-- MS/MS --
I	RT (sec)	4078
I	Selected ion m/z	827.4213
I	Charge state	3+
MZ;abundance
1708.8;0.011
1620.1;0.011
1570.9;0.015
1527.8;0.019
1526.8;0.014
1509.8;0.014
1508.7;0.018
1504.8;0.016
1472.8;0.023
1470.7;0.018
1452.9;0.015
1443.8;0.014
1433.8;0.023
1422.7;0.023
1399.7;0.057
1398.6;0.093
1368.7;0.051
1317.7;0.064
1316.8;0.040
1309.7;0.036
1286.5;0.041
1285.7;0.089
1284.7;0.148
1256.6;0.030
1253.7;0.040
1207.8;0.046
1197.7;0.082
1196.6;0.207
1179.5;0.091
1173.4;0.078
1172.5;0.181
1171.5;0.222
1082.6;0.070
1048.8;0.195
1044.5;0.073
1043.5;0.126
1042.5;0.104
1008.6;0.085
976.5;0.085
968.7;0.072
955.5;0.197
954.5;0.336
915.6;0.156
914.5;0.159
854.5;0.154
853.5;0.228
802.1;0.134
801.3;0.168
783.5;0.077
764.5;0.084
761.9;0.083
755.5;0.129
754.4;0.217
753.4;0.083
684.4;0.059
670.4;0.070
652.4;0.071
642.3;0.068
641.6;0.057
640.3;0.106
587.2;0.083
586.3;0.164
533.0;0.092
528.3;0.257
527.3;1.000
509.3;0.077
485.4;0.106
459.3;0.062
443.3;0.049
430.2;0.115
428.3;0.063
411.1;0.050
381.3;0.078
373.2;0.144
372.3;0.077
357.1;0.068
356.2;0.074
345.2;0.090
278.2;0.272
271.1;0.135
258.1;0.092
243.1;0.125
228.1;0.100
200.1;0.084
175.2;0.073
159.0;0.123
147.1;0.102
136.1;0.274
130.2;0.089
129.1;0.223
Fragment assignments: 527.3 is y5; 954.5 is y9; 136.1 is immonium Y; 278.2 is b2; 528.3 is y5 iso1; 853.5 is y8; 129.1 is y1-H2O; 1171.5 is b10; 754.4 is y7; 1196.6 is y11; 955.5 is y9 iso1; 1172.5 is b10 iso1; 801.3 is b7; 586.3 is b10++; 914.5 is b8; 854.5 is y8 iso1; 1284.7 is b11; 373.2 is y3; 755.5 is y7 iso1; 430.2 is y4; 640.3 is y6; 1042.5 is b9; 147.1 is y1; 1398.6 is b12; 258.1 is y2-H2O; 1285.7 is b11 iso1; 1197.7 is y11 iso1; 509.3 is y5-H2O; 356.2 is y3-NH3; 968.7 is b17-H2O++; 1082.6 is y10; 1399.7 is b12 iso1; 1309.7 is y12; 1508.7 is b13-H2O; 1526.8 is b13
Suggested sequence: YNISDHAIQELNQTVNIPGPEK [confident]
Modified residues: none | Calculated mass: 2479.2343 Da | Precursor mass error: +3.1 ppm | Matched intensity: 61% | Cleavages seen: 15 of 21 | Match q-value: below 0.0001 | Species: Homo sapiens | Observed mass: 2479.242 Da

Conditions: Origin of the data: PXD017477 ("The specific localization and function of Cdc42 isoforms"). The analysed material came from Homo sapiens. Sample details: strain: HEK; material: cell lysate; extract: GFP-Trap immunoprecipitation, on-bead trypsin/LysC digest; time: 2 days after transfection. Peptides were produced with trypsin as the protease. Instrument: Orbitrap Fusion, HCD. MS2 resolution: low (0.5 m/z tolerance).